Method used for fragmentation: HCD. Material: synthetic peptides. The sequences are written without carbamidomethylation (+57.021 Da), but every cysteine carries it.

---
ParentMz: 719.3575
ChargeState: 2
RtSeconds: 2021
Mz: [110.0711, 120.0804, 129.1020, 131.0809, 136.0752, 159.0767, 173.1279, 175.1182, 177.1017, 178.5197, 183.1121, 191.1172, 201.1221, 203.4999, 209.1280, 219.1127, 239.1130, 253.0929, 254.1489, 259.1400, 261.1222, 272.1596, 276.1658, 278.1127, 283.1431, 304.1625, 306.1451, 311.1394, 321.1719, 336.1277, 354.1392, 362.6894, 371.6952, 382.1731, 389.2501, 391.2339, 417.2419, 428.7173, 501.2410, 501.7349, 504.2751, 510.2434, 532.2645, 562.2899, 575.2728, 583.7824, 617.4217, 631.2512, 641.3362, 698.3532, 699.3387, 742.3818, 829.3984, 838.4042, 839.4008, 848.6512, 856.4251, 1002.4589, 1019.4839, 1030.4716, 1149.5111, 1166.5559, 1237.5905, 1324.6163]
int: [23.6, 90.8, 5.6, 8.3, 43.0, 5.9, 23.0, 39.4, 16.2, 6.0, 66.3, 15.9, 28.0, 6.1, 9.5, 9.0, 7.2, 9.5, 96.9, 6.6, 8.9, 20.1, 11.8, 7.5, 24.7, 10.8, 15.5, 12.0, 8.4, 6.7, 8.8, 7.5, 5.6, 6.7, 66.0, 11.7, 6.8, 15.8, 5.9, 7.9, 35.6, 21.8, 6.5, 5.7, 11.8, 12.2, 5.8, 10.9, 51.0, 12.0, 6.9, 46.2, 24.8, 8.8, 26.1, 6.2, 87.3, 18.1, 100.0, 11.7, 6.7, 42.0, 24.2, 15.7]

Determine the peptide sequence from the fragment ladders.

The neutral mass of the precursor (m/z 719.3575, 2+) is 1436.700 Da.

y ladder as read from the C-terminus, with water plus a proton (19.018) as the base:
y1 175.1182: +156.1004 = R
y2 276.1658: +101.0476 = T
y3 389.2501: +113.0843 = L/I
y4 504.2751: +115.0250 = D
y5 641.3362: +137.0611 = H
y6 742.3818: +101.0456 = T
y7 856.4251: +114.0433 = N
y8 1019.4839: +163.0588 = Y
y9 1166.5559: +147.0720 = F
y10 1237.5905: +71.0346 = A
y11 1324.6163: +87.0258 = S
Going from the last y ion to the whole peptide (MH+): 113.09 = L/I

b-ion ladder, read starting at the N-terminus, from a single proton (1.007):
b2 201.1221: +200.1148 = tentatively L/I + S, or T + V, order unknown
b3 272.1596: +71.0375 = A

The match is the peptide LSAFYNTHDLTR. Its calculated mass is 1436.705 Da. The masses do not tell L from I, so that choice is not read from the ladders.

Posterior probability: 99%
Annotated peaks:
* 110.0711 = imm(H)
* 120.0804 = imm(F)
* 131.0809 = SA-CO internal
* 136.0752 = imm(Y)
* 159.0767 = SA internal
* 173.1279 = a2
* 175.1182 = y1
* 183.1121 = b2-H2O
* 191.1172 = AF-CO internal
* 201.1221 = b2
* 219.1127 = AF internal
* 239.1130 = TH internal
* 253.0929 = HD internal
* 254.1489 = b3-H2O
* 259.1400 = y2-NH3
* 272.1596 = b3
* 276.1658 = y2
* 278.1127 = YN internal
* 283.1431 = FY-CO internal
* 306.1451 = SAF internal
* 311.1394 = FY internal
* 336.1277 = THD-H2O internal
* 354.1392 = THD internal
* 362.6894 = y6-H2O 2+
* 371.6952 = y6 2+
* 382.1731 = AFY internal
* 389.2501 = y3
* 428.7173 = y7 2+
* 501.2410 = y8-H2O 2+
* 501.7349 = y8-NH3 2+
* 504.2751 = y4
* 510.2434 = y8 2+
* 575.2728 = y9-NH3 2+
* 583.7824 = y9 2+
* 641.3362 = y5
* 742.3818 = y6
* 838.4042 = y7-H2O
* 839.4008 = y7-NH3
* 856.4251 = y7
* 1002.4589 = y8-NH3
* 1019.4839 = y8
* 1166.5559 = y9
* 1237.5905 = y10
* 1324.6163 = y11